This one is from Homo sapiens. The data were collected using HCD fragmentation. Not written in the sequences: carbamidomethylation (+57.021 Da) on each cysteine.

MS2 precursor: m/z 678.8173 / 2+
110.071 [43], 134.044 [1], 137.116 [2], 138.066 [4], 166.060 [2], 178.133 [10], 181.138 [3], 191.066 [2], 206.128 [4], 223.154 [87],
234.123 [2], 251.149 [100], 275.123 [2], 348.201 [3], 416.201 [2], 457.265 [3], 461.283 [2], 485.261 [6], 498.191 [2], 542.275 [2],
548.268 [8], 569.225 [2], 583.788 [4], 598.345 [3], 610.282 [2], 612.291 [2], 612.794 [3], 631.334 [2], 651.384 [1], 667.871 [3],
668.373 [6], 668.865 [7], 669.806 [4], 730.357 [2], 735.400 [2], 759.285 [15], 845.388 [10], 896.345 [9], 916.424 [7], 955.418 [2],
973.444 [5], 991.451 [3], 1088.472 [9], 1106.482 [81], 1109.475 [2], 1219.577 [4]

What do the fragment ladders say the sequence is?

Neutral precursor mass: 1355.620 Da, from m/z 678.8173 at charge 2+.

y ladder, read from the C-terminal end, beginning with water plus a proton (19.018):
y1 134.044: +115.026 = D
y2 191.066: +57.022 = G
y? 759.285: +568.219 = a gap, not read here
y? 896.345: +137.060 = H
y? 1106.482: +210.137 = a mass that would fit L/I + P
y? 1219.577: +113.095 = L/I
Gap between the last y ion and the whole peptide (MH+): 137.05 = H

b ions in order from the N-terminus, measured from a proton (1.007):
b2 251.149: +250.142 = a mass that would fit H + L/I
b3 348.201: +97.052 = P
b4 461.283: +113.082 = L/I
b5 598.345: +137.062 = H
b6 735.400: +137.055 = H

Given the precursor mass, the b ion at 735.400 and the y ion at 191.066 break bonds that are 431.17 apart: a gap, not read here

Result: HLPLHH[431.17]GD, incomplete where a mass is shown. Each L may be isoleucine.

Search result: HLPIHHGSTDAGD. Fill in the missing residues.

The gap of 431.17 is GSTDA, calculated 431.165.
Calculated mass 1355.622 Da; observed 1355.620 Da.

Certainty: confident, 99%
Peaks accounted for:
110.071,immonium H
134.044,y1
191.066,y2
223.154,a2
251.149,b2
275.123,HH internal
348.201,b3
461.283,b4
485.261,PIHH internal
548.268,b10(2+)
583.788,b11(2+)
598.345,b5
610.282,y12(2+)
612.291,b12(2+)
612.794,b12(2+) M+1
669.806,prec-H2O(2+)
735.400,b6
759.285,y8
896.345,y9
1088.472,y11-H2O
1106.482,y11
1219.577,y12